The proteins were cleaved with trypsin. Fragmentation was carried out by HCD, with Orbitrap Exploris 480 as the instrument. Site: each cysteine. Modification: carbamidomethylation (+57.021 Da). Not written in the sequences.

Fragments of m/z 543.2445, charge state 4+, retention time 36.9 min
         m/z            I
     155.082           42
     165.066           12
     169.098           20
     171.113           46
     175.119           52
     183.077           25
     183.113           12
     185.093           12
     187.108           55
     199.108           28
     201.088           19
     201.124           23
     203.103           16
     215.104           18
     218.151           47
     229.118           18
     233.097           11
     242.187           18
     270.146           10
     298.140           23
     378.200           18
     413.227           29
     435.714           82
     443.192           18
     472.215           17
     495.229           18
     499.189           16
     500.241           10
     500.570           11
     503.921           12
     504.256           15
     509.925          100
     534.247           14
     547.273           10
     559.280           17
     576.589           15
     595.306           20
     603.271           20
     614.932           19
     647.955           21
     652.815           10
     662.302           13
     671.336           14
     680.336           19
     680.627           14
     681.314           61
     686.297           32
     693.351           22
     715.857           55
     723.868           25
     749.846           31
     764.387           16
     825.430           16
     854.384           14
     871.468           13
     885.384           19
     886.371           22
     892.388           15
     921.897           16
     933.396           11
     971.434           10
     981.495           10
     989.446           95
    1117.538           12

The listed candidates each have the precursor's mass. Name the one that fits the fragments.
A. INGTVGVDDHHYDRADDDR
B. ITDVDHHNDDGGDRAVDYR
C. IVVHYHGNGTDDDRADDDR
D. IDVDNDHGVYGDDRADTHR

Answer: D, IDVDNDHGVYGDDRADTHR.

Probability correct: 99%
Annotated peaks:
| m/z | ion |
|---|---|
| 435.714 | y7 2+ |
| 681.314 | y12 2+ |
| 175.119 | y1 |
| 686.297 | y18 3+ |
| 749.846 | y13 2+ |
| 413.227 | y3 |
| 201.124 | a2 |
| 647.955 | y17 3+ |
| 603.271 | y10 2+ |
| 614.932 | y16 3+ |
| 378.200 | y6 2+ |
| 229.118 | b2 |
| 921.897 | y16 2+ |
| 576.589 | y15 3+ |
| 971.434 | y17 2+ |
Apparently also in the isolation window: TPAEIKPTEDEAEAK, 3+, precursor 543.61. Ions: b2 199.108, y2 218.151, b3 270.146, y5 547.273, y6 662.302, y8 892.388, y9 989.446, y10 1117.538